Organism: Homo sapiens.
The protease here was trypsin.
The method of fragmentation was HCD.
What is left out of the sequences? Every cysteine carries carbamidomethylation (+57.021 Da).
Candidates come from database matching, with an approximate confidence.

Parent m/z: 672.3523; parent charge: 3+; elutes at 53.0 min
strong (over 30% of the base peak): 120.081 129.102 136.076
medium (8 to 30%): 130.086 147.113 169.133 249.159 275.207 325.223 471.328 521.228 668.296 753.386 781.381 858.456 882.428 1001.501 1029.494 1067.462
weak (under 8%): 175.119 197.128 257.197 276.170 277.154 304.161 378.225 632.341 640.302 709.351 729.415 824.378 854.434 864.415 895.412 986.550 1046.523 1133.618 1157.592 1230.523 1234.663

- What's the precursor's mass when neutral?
  2014.035 Da. Working: subtract the proton mass 1.00728 from the m/z, then multiply by 3.

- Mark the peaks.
  147.113 = y1 +K; 275.207 = y2 +K; 471.328 = y4 +PV; 729.415 = y6 +EE; 858.456 = y7 +E; 986.550 = y8 +K; 1133.618 = y9 +F; 1234.663 = y10 +T; 521.228 = b4; 668.296 = b5 +F; 781.381 = b6 +I; 882.428 = b7 +T; 1029.494 = b8 +F; 1157.592 = b9 +K; 129.102 = y1-H2O; 130.086 = y1-NH3; 257.197 = y2-H2O; 864.415 = b7-H2O; 640.302 = a5; 753.386 = a6; 854.434 = a7; 1001.501 = a8; 169.133 = internal-PV-CO; 197.128 = internal-PV; 276.170 = internal-FK; 325.223 = internal-PVK; 120.081 = immonium F

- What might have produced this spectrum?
  RGFCFITFKEEEPVKK
Assignment confidence: 99%

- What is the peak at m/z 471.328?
  The peak at m/z 471.328 comes from y4, that is, the last 4 residues (PVKK), charge 1+.

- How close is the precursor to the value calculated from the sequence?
  Theoretical m/z = 672.3521, thus error = +0.2 ppm.

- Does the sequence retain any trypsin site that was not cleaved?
  Uncut after R1, K9 and K15; total 3.

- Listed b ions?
  b4, b5, b6, b7, b8 and b9.